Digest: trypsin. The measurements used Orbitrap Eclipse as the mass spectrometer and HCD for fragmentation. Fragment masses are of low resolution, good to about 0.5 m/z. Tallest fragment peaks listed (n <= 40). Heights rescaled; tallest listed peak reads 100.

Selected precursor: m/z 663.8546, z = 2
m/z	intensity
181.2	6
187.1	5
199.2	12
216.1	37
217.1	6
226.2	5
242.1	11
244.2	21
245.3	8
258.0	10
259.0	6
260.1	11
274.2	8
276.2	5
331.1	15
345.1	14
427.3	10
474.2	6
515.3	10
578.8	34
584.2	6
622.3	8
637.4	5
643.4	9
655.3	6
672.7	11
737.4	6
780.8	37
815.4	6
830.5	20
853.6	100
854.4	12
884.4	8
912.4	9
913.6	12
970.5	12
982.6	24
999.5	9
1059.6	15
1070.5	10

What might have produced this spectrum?
  SQEEPIQQLVR (confidence 99%)

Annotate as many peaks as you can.
853.6  y7
216.1  b2
982.6  y8
345.1  b3
199.2  b2-NH3
515.3  y4
427.3  y7(2+)
643.4  y5
274.2  y2
474.2  b4

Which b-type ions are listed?
b2, b3 and b4.